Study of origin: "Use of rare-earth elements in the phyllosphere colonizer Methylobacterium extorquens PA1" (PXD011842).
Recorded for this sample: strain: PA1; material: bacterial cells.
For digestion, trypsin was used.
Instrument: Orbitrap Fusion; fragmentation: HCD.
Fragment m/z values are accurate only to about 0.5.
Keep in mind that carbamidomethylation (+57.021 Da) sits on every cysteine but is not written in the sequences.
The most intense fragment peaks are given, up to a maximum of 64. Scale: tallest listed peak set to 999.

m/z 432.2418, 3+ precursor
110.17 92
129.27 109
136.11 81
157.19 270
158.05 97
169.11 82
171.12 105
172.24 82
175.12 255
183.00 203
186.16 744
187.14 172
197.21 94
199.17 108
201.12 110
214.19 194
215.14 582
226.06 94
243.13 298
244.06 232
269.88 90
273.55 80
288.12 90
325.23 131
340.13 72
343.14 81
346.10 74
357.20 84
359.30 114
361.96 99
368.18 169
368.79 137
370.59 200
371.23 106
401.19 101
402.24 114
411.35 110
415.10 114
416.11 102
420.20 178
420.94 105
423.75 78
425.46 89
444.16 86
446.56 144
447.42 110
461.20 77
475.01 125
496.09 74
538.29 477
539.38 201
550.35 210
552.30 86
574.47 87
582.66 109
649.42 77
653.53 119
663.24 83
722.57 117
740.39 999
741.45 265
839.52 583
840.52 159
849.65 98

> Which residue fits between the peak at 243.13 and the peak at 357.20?
The separation is 114.07, consistent with asparagine (N) at residue mass 114.04.

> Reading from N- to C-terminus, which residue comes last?
R = arginine.

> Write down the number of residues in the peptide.
11 residues in total.

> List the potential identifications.
LENVVSDHLLR
Match probability: 99%
Also possible: nothing close

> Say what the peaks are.
110.17 is H immonium | 175.12 is y1 | 215.14 is a2 | 243.13 is b2 | 288.12 is y2 | 340.13 is b3-17 | 357.20 is b3 | 401.19 is y3 | 420.20 is y7(2+) | 538.29 is y4 | 539.38 is y4 iso1 | 740.39 is y6 | 741.45 is y6 iso1 | 839.52 is y7 | 840.52 is y7 iso1